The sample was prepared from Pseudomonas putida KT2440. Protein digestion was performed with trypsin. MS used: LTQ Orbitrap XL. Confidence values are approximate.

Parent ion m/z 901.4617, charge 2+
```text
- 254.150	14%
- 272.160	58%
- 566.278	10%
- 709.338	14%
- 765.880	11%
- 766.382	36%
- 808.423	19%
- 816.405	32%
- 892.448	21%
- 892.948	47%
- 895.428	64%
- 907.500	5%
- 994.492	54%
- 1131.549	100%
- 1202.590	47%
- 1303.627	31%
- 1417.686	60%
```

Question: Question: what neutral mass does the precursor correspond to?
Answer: 1800.909 Da. Working: subtract the proton mass 1.00728 from the m/z, then multiply by 2.

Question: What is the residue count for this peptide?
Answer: Its length is 16 residues.

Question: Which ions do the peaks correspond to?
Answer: {"766.382": "y6", "895.428": "y7 +E", "994.492": "y8 +V", "1131.549": "y9 +H", "566.278": "y9^2+", "1202.590": "y10 +A", "1303.627": "y11 +T", "1417.686": "y12 +N", "709.338": "y12^2+", "765.880": "y13^2+ +I", "816.405": "y14^2+ +T", "272.160": "b3 +GIT", "808.423": "b8", "907.500": "b9 +V", "254.150": "b3-H2O", "892.448": "parent-H2O^2+", "892.948": "parent-NH3^2+"}

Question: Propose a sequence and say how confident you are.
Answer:
1) GITINTAHVEYNSNIR: 0.99

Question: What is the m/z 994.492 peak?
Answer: The ion y8 accounts for m/z 994.492: the last 8 residues (VEYNSNIR), charge 1+.

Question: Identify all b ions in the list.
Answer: b3, b8 and b9.